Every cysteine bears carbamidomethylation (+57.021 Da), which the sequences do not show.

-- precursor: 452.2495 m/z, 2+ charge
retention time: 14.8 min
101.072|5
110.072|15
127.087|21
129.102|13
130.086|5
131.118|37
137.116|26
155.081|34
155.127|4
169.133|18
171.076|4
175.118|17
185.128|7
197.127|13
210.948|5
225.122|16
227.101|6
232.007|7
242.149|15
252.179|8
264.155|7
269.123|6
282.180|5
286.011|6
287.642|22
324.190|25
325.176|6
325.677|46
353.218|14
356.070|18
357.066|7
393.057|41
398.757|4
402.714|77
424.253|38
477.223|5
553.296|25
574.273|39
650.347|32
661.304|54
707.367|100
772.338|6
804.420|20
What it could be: {"VPGPEAAPR(+10.01)": "99%"}
Calculated monoisotopic mass: 902.4849 Da | Precursor mass error: -0.5 ppm | Source protein: Protein PAXX (PAXX, Q9BUH6) | Residues the ladder does not order: none
Matched peaks: 707.367 y7, 402.714 y8^2+, 325.677 y6^2+, 424.253 y4, 155.081 internal-PG, 650.347 y6, 553.296 y5, 127.087 internal-PG-CO, 804.420 y8, 169.133 a2, 353.218 y3, 197.127 b2, 185.128 y1, 227.101 internal-PE, 282.180 y2

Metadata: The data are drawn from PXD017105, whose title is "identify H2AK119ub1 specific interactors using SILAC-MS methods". The sample is from Homo sapiens. Sample details: strain: HEK293T; material: nuclear extract pull-down; extract: mononucleosome pull-down, in-gel digest; bait: H2AK119ub1 mononucleosome and unmodified H2A mononucleosome mixed. The digestion used trypsin. Acquisition details: instrument Q Exactive, fragmentation HCD.